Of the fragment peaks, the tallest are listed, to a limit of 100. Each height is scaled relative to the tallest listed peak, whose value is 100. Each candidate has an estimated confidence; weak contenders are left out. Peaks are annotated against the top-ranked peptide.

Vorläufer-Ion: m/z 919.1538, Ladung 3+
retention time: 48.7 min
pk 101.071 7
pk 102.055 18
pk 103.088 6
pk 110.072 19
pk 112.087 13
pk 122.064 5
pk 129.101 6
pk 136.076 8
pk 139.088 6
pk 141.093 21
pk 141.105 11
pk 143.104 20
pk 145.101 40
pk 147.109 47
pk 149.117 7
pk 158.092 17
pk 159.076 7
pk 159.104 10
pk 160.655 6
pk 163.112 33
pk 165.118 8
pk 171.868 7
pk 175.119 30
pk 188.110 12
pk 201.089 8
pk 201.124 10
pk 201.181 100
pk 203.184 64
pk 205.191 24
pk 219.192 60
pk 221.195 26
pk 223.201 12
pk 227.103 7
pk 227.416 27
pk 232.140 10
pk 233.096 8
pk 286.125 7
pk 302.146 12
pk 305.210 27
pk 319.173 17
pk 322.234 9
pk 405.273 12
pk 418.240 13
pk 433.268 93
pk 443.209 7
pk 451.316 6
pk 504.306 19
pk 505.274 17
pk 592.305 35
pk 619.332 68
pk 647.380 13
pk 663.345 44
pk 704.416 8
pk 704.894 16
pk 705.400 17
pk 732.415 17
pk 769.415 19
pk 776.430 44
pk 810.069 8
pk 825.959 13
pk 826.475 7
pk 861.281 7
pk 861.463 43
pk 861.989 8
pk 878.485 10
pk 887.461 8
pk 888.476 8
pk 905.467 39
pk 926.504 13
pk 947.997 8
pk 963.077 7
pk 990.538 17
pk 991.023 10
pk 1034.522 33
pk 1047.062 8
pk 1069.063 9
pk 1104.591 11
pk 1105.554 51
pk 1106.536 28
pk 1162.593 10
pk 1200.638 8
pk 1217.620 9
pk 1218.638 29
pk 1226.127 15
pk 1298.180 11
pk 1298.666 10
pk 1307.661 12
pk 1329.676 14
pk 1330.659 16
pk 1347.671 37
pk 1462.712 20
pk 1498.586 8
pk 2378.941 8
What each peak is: y1 +R (175.119), y2 +G (232.140), y3 +S (319.173), y4 +V (418.240), y5 +S (505.274), y6 +S (592.305), y7 +A (663.345), y8 +L (776.430), y9 +E (905.467), y10 +E (1034.522), y11 +A (1105.554), y12 +L (1218.638), y13 +E (1347.671), y14 +D (1462.712), y15 2+ +K[iTRAQ8plex] (947.997), y17 2+ +LE (1069.063), b1 +[iTRAQ8plex]-Q (433.268), b2 +A (504.306), b3 +D (619.332), b4 +L (732.415), b5 +E (861.463), b6 2+ +K[iTRAQ8plex] (647.380), b7 2+ +D (704.894), b8 2+ +E (769.415), b9 2+ +L (825.959), b12 2+ +AEE (990.538), b13 2+ +L (1047.062), y1-NH3 (158.092), y3-NH3 (302.146), y9-H2O (887.461), y12-H2O (1200.638), y13-H2O (1329.676), y13-NH3 (1330.659), a1 (405.273), internal AS (159.076), Q immonium (101.071), E immonium (102.055), R-NH3 immonium (112.087), whole tag (305.210), b7 2+ isotope (705.400)
Assignment: [iTRAQ8plex]-QADLEK[iTRAQ8plex]DELAEELASSVSGR - 0.99
Explained intensity: 52%
Backbone bonds with an ion: 19 of 19
Source protein: Myosin-11 (MYH11, A0A452E5B5)
Location: 1705-1724
Taxon: Capra hircus
Order not fixed by the main ion series: none

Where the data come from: Organism(s): Capra hircus. Sample details: strain: Anhui white goat; material: ovary; itraq mix: prepubertal and pubertal ovaries. Protease for the digest: trypsin. Recorded on Q Exactive HF.